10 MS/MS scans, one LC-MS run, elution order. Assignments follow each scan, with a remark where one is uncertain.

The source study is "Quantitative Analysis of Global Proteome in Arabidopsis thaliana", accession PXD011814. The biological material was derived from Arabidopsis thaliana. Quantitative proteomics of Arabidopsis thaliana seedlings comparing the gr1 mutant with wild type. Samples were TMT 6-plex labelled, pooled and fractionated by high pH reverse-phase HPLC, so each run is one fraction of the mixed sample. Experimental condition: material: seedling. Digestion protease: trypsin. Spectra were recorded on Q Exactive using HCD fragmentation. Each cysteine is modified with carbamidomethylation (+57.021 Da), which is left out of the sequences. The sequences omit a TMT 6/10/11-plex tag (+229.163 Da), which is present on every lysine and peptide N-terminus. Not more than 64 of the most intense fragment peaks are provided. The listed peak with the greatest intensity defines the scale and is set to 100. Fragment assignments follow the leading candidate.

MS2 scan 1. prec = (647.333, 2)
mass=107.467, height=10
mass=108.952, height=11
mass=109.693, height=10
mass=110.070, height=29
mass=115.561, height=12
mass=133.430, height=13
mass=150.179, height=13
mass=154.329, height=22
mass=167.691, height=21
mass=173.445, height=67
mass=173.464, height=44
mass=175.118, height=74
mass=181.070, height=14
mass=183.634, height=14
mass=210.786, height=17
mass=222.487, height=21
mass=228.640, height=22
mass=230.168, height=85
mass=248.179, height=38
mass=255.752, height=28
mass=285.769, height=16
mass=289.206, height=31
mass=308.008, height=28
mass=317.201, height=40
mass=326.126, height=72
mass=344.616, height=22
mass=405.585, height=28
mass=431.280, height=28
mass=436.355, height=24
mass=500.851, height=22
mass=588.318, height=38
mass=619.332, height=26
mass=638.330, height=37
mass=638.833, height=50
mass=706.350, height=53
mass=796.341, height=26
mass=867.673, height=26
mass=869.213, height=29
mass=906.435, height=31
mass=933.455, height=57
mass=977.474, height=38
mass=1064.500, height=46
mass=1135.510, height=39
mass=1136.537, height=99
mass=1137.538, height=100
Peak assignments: [(175.118, "y1+"), (706.350, "y7+"), (906.435, "y9+"), (977.474, "y10+"), (317.201, "b1+"), (588.318, "b4+"), (933.455, "b8+"), (289.206, "a1+"), (431.280, "a3+"), (638.330, "prec-H2O++"), (638.833, "prec-NH3++")]
Rank 1: SAAESSGNVSR
P(correct): 0.75

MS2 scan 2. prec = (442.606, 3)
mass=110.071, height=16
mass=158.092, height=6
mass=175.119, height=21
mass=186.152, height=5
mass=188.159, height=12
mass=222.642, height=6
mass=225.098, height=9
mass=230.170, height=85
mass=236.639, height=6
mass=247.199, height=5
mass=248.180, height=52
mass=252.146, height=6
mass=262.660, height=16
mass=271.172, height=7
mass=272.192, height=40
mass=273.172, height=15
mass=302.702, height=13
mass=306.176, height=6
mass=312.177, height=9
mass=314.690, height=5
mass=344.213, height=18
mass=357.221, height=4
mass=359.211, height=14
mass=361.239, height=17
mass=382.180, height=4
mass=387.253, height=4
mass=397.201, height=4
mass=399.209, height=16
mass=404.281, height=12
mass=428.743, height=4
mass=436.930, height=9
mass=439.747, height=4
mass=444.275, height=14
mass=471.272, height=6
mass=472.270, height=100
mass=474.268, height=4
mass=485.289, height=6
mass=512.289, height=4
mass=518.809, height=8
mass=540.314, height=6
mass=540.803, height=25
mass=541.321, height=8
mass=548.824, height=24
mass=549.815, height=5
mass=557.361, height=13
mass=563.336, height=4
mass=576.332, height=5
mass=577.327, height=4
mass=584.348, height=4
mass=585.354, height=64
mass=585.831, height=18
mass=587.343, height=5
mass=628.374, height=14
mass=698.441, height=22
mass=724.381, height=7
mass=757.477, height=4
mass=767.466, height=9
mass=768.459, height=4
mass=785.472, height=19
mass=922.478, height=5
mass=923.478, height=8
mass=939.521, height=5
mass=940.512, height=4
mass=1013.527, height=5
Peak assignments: -
Rank 1: no peptide assigned

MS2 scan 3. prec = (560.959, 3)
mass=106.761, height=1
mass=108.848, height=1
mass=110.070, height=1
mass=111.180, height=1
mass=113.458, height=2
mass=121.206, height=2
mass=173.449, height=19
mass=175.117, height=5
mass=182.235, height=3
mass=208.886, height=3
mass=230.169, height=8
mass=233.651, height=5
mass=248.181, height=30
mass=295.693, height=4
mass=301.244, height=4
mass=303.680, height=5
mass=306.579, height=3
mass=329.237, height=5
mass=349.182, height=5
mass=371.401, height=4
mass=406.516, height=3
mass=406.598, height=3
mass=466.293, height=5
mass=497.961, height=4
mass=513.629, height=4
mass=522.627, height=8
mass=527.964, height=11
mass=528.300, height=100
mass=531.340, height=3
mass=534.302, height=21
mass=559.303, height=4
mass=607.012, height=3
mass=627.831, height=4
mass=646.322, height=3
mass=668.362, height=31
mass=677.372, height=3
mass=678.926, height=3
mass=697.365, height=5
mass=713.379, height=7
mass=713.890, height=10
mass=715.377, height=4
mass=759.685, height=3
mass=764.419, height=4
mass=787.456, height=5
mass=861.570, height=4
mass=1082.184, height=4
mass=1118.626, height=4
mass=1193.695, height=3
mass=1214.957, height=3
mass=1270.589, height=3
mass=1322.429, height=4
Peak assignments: -
Rank 1: unidentified

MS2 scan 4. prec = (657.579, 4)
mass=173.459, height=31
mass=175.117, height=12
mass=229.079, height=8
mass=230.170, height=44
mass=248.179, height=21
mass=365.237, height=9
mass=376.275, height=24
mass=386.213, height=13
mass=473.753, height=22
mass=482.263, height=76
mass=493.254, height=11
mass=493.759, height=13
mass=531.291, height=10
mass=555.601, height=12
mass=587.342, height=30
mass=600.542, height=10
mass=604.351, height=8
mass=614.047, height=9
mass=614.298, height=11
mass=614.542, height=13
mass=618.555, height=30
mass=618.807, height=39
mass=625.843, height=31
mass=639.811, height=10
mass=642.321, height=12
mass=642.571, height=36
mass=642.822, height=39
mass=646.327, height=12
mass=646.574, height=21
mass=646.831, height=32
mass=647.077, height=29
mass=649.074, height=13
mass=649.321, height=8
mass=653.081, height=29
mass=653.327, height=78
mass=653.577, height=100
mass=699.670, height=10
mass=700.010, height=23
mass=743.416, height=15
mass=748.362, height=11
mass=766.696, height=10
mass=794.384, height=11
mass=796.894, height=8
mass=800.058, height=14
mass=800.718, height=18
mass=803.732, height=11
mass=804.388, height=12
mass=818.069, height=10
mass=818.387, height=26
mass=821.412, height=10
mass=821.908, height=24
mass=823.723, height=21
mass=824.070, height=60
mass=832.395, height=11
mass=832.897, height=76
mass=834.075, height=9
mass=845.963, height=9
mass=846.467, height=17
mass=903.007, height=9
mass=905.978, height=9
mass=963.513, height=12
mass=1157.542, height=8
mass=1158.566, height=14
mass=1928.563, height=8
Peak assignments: -
Rank 1: no peptide assigned

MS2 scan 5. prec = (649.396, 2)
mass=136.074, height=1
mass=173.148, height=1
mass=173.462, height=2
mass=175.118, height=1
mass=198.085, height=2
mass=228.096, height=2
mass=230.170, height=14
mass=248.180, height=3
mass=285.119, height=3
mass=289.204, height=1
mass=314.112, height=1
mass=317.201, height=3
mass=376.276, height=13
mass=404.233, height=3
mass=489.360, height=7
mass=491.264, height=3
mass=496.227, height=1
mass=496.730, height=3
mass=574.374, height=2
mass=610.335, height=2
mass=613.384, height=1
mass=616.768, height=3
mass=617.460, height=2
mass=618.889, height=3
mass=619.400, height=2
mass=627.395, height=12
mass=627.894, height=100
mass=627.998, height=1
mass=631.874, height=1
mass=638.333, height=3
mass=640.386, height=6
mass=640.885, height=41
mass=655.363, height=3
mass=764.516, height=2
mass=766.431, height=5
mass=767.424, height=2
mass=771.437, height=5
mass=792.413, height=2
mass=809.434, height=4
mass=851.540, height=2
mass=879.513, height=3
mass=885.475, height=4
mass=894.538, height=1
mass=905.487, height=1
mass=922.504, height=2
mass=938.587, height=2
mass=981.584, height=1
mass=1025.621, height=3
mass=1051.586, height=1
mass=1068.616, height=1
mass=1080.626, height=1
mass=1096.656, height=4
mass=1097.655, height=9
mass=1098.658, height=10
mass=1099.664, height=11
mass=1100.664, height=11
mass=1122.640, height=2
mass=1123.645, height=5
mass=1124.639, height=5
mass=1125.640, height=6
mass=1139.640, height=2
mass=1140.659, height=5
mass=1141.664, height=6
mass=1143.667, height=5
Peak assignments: -
Rank 1: unassigned

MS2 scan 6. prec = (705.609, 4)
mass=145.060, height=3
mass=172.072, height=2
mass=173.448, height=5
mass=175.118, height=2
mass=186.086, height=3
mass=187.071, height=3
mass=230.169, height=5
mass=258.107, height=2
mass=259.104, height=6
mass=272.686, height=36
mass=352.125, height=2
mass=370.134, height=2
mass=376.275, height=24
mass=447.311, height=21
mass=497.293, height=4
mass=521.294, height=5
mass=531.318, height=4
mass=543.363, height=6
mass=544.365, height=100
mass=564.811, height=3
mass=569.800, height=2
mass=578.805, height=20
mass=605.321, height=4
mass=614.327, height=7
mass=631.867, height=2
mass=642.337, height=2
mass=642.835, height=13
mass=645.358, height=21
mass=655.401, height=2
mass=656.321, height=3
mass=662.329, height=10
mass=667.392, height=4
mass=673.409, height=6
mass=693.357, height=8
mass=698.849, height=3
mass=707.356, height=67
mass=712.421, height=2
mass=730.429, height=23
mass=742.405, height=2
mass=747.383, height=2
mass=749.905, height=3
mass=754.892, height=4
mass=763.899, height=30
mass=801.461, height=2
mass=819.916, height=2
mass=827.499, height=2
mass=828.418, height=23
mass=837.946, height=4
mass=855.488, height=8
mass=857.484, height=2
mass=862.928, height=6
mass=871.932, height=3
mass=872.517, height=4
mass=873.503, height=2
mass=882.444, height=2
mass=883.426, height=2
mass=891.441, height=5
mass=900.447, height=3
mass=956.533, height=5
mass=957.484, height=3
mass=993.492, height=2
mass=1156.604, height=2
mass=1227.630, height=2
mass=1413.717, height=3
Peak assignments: -
Rank 1: unidentified

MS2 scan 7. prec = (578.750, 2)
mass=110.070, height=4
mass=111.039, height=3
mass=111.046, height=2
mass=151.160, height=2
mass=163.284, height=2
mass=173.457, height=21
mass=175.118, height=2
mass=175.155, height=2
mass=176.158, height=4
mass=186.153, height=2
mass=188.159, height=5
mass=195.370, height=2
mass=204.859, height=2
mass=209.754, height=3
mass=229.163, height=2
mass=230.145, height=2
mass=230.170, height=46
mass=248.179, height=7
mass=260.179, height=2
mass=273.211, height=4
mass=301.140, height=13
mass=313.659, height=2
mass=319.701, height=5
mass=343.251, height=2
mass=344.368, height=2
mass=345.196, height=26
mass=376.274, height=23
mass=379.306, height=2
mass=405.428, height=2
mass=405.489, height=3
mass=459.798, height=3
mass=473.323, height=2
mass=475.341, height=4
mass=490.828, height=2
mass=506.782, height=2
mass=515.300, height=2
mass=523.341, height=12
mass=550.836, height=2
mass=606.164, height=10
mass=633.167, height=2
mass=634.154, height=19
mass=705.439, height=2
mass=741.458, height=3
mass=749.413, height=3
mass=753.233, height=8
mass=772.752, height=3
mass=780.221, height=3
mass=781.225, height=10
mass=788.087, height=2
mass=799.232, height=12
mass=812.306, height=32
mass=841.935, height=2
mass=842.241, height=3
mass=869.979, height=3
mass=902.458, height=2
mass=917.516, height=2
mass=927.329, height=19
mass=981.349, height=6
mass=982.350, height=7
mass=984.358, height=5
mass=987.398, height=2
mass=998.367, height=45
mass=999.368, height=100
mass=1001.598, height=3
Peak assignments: -
Rank 1: no peptide assigned

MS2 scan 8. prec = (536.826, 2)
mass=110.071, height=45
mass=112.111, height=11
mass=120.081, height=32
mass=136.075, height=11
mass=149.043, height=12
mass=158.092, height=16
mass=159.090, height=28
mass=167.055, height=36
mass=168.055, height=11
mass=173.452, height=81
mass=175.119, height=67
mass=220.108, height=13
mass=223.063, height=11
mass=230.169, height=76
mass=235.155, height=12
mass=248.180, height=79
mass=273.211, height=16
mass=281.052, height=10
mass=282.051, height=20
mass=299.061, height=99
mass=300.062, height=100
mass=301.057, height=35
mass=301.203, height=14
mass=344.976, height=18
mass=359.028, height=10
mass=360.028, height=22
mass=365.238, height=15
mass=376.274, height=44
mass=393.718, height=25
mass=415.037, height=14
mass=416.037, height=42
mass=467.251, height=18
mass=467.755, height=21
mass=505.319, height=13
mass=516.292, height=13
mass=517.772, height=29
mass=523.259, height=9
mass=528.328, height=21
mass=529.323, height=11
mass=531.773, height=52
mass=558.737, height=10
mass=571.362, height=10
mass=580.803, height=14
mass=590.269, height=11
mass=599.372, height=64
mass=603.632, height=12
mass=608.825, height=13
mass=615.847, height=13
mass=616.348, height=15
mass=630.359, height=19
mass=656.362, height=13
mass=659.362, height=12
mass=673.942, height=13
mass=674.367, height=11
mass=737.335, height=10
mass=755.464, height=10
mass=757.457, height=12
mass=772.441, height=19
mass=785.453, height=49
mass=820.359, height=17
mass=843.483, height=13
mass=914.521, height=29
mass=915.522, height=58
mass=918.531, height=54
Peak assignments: [(175.119, "y1+"), (659.362, "y6+"), (772.441, "y7+"), (301.203, "b1+"), (528.328, "b4+"), (599.372, "b5+"), (785.453, "b6+"), (158.092, "y1-NH3+"), (273.211, "a1+"), (757.457, "a6+"), (159.090, "imm. W"), (230.169, "whole tag")]
Rank 1: ALGGAWLR
P(correct): 0.85
Modified residues: only the fixed ones | Elemental formula: C47[13C]4H82N13[15N]O11

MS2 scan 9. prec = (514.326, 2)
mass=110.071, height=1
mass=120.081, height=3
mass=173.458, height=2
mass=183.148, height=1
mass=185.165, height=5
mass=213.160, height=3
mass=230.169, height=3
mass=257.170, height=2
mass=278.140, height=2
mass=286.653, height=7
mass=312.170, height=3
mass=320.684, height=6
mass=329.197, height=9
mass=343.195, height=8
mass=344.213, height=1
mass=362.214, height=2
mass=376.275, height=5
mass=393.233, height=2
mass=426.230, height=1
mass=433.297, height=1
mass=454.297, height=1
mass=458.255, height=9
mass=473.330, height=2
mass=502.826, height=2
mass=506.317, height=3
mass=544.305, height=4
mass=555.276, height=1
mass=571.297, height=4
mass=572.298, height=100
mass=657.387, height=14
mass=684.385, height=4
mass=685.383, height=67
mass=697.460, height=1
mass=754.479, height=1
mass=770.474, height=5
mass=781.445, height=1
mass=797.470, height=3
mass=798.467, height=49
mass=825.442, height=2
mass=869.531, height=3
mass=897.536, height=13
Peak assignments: -
Rank 1: no confident match

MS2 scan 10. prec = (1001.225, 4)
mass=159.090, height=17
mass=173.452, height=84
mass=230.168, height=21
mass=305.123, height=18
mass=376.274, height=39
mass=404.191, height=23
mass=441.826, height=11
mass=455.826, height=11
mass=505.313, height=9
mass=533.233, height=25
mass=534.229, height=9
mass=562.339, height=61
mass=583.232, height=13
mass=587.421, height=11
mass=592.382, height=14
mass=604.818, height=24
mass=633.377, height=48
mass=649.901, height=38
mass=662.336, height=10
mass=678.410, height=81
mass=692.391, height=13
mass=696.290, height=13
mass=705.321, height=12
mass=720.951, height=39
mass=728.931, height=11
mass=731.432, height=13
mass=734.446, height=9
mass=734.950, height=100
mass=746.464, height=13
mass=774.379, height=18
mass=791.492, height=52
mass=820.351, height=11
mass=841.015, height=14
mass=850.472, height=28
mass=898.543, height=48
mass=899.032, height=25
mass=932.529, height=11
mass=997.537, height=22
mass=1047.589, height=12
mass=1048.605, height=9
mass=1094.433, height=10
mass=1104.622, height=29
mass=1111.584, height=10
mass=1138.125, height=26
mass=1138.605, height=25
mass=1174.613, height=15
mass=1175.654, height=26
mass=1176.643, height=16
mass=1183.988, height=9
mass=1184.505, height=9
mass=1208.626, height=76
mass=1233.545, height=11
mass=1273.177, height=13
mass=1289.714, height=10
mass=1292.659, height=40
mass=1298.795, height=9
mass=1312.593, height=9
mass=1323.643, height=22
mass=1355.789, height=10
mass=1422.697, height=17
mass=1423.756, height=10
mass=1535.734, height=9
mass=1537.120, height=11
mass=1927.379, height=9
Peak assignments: -
Rank 1: no peptide assigned